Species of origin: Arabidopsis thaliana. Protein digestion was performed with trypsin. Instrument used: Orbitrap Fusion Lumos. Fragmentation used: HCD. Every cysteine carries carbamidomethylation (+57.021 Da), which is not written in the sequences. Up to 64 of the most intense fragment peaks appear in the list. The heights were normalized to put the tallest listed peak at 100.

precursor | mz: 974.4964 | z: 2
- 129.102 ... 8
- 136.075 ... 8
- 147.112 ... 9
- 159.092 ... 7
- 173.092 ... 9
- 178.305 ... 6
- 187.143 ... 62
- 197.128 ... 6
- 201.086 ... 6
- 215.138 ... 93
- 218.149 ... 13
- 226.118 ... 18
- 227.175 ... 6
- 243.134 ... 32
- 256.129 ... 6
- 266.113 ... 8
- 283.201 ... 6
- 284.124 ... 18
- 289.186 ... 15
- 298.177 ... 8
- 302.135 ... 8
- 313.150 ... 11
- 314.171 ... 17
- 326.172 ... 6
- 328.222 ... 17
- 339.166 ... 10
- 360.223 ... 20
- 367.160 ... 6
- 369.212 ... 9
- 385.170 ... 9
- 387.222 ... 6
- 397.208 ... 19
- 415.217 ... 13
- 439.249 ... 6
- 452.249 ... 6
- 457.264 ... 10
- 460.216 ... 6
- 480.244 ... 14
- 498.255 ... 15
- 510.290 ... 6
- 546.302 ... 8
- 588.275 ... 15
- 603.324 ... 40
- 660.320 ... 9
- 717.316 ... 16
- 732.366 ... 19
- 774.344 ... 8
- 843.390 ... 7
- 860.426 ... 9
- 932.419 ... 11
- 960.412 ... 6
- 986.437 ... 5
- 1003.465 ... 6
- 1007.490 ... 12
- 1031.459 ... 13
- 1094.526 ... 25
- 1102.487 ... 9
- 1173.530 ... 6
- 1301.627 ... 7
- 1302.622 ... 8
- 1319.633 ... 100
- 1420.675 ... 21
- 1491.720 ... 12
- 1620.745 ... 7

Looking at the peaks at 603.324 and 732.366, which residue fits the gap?
Taking the difference yields 129.042, in agreement with glutamate (E), residue mass 129.043.

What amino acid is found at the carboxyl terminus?
Residue: lysine (K).

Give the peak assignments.
147.112 [y1 +K], 218.149 [y2 +A], 289.186 [y3 +A], 360.223 [y4 +A], 546.302 [y5 +W], 603.324 [y6 +G], 732.366 [y7 +E], 860.426 [y8 +Q], 1007.490 [y9 +F], 1094.526 [y10 +S], 1319.633 [y12 +PQ], 660.320 [y12++], 1420.675 [y13 +T], 1491.720 [y14 +A], 215.138 [b2 +TL], 328.222 [b3 +I], 457.264 [b4 +E], 129.102 [y1-H2O], 843.390 [y8-NH3], 1301.627 [y12-H2O], 197.128 [b2-H2O], 439.249 [b4-H2O], 510.290 [b5-H2O], 187.143 [a2], 173.092 [int AT], 201.086 [int EA], 226.118 [int PQ], 227.175 [int LI], 243.134 [int IE], 284.124 [int EAT-H2O], 302.135 [int EAT], 313.150 [int PQS], 314.171 [int IEA], 415.217 [int IEAT], 460.216 [int PQSF], 588.275 [int PQSFQ], 717.316 [int PQSFQE], 159.092 [immonium W], 1302.622 [y12-H2O 13C]

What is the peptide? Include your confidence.
TLIEATPQSFQEGWAAAK (confident)

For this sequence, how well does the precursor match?
By calculation the m/z is 974.4942, which means an error of +2.3 ppm.

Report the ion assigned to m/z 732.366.
The identity of the m/z 732.366 peak is y7: the last 7 residues (EGWAAAK), charge 1+.

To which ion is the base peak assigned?
m/z 1319.633 corresponds to y12, i.e. the last 12 residues (PQSFQEGWAAAK), charge 1+.